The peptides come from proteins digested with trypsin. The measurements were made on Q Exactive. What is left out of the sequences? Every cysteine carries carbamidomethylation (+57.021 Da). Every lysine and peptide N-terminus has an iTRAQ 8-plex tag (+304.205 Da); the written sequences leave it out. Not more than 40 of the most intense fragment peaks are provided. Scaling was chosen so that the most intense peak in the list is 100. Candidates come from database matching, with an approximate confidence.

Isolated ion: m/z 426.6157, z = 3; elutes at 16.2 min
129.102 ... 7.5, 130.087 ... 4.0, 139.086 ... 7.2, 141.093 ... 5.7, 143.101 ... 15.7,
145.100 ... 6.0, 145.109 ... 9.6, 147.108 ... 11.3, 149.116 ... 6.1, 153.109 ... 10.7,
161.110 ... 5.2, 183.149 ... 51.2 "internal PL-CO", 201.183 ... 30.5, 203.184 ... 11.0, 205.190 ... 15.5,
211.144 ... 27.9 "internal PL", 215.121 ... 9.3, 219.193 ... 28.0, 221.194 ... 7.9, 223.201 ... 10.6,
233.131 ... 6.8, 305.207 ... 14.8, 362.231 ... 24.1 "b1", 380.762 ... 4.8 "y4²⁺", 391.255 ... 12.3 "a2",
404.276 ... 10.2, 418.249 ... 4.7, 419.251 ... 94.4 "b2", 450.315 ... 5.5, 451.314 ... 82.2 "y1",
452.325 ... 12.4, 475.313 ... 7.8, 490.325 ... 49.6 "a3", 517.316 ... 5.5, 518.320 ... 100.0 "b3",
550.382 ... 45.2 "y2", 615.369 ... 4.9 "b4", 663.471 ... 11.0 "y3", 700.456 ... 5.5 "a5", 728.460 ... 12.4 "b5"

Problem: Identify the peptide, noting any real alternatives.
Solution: GGVPLVK
Confidence in the match: high, 99%

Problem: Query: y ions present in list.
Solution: y1, y2, y3 and y4.

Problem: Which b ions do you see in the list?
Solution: b1, b2, b3, b4 and b5.

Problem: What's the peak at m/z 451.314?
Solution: The ion y1 accounts for m/z 451.314: the last residue (K), charge 1+.